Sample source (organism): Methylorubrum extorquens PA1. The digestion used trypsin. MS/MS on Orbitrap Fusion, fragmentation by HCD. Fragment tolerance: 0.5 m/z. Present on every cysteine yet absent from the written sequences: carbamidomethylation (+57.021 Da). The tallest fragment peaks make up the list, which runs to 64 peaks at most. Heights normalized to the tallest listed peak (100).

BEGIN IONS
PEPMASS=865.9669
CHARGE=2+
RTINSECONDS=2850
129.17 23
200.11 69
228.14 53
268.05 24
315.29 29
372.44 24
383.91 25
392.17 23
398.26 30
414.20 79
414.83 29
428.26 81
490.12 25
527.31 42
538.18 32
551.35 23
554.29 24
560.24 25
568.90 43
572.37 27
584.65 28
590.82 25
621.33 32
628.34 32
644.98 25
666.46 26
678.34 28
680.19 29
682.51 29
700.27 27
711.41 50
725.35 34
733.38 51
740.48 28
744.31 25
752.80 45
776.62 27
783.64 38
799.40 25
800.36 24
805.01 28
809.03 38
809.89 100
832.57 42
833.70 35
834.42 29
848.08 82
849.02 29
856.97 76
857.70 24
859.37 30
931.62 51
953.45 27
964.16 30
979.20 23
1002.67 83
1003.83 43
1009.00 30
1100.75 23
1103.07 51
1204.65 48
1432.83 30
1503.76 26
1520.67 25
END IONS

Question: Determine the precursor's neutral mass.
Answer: Evaluating 2 × (m/z − 1.00728) gives 1729.919 Da.

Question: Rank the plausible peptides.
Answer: NIAEVTTAVANGDLSKK
Confidence in the match: near certain
Other possibilities: none

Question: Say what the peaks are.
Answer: 832.57: y8, 931.62: y9, 1002.67: y10, 1204.65: y12, 1432.83: y14, 1503.76: y15, 809.03: y16(2+), 228.14: b2, 428.26: b4, 527.31: b5, 628.34: b6, 129.17: y1-18, 572.37: y5-18, 711.41: b7-18, 953.45: b10-17, 200.11: a2, 856.97: p-18(2+), 1003.83: y10 iso1

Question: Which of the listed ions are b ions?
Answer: b2, b4, b5 and b6.

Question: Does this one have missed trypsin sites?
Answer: 1 left uncut: after K16.

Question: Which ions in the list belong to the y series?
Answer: y8, y9, y10, y12, y14, y15 and y16.

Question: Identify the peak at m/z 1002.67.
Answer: Ion y10 is the peak at m/z 1002.67: the last 10 residues (AVANGDLSKK), charge 1+.